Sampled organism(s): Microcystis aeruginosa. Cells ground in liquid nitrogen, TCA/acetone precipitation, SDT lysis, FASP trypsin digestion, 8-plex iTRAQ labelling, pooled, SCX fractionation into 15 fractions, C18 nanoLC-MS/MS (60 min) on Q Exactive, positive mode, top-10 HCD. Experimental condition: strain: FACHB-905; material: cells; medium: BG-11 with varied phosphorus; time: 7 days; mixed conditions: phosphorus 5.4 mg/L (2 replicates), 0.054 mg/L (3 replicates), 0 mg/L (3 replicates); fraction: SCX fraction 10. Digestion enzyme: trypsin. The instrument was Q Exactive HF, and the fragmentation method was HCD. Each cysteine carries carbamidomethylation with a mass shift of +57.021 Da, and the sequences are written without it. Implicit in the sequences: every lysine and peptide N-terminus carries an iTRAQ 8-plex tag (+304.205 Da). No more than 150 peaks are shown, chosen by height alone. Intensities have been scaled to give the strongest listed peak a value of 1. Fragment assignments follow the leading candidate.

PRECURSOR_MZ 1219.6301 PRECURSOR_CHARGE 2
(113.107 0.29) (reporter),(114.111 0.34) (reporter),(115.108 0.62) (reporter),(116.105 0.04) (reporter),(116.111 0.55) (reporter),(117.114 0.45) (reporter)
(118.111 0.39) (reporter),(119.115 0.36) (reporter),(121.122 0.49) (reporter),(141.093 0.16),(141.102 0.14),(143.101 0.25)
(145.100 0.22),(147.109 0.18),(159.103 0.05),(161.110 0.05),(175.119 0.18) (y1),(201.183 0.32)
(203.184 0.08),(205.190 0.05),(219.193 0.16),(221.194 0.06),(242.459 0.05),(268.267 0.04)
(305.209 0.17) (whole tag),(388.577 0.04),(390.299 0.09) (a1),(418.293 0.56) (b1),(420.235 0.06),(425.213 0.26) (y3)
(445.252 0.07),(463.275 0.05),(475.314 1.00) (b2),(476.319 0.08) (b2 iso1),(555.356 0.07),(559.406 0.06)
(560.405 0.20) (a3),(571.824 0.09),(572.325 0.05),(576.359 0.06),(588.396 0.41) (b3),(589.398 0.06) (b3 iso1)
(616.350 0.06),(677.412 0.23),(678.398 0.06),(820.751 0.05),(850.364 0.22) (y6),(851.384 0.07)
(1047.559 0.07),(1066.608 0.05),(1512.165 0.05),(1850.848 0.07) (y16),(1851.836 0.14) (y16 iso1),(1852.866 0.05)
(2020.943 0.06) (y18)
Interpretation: LGIPVPAFSSSLDYFDSYR
Probability correct: 90%
Modified residues: only the fixed ones
Elemental formula: C107[13C]7H168N25[15N]O33
Monoisotopic mass: 2437.2472 Da
Intensity explained: 70%
Bond coverage: 6 of 18
Source protein: 6-phosphogluconate dehydrogenase, decarboxylating (MAE_15220, B0JV10)
Measured neutral mass: 2437.246 Da
Residues the ladder does not order: P4-D13, Y14-D16, S17-Y18